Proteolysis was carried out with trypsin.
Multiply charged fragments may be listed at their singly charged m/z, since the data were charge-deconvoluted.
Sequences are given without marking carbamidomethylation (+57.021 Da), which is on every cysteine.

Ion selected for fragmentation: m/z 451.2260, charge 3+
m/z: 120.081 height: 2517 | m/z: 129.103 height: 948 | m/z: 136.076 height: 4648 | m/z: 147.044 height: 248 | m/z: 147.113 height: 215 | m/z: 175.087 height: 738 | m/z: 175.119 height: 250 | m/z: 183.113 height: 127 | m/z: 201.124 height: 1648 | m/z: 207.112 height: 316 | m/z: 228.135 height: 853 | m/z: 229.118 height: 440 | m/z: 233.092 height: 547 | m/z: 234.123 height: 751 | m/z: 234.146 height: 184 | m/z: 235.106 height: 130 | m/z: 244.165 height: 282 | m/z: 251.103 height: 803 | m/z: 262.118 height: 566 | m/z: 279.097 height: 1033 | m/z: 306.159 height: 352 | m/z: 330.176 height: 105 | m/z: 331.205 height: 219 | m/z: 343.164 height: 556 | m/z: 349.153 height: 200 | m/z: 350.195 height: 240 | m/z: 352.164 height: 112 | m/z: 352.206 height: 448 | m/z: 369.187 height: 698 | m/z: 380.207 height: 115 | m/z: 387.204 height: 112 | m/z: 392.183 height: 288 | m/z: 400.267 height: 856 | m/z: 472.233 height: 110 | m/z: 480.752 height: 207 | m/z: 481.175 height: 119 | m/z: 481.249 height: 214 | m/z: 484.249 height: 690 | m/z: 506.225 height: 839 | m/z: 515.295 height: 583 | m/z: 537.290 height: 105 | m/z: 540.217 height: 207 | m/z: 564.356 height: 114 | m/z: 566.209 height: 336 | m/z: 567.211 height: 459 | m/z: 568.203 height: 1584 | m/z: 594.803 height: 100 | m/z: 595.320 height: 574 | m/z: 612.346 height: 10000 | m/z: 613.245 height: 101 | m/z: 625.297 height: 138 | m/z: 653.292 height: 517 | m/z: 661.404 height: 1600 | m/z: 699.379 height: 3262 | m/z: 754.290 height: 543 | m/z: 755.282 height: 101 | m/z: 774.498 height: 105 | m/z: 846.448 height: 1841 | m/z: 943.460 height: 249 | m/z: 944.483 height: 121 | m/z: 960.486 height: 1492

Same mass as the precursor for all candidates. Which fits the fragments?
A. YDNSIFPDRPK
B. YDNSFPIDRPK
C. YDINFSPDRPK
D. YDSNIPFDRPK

Answer: C

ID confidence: 99%
Assigned peaks: 120.081 [imm(F)], 129.103 [y1-H2O], 136.076 [imm(Y)], 147.113 [y1], 201.124 [internal DI-CO], 207.112 [internal FS-CO], 228.135 [internal IN], 229.118 [internal DI], 234.123 [internal NF-CO], 235.106 [internal FS], 244.165 [y2], 251.103 [a2], 262.118 [internal NF], 279.097 [b2], 343.164 [internal DIN], 349.153 [internal NFS], 350.195 [y6^2], 369.187 [internal PDR], 392.183 [b3], 400.267 [y3], 472.233 [y8-NH3^2], 480.752 [y8^2], 481.249 [y8^2 M+1], 506.225 [b4], 515.295 [y4], 537.290 [y9^2], 594.803 [y10^2], 595.320 [y5-NH3], 612.346 [y5], 625.297 [a5], 653.292 [b5], 699.379 [y6], 846.448 [y7], 943.460 [y8-NH3], 960.486 [y8]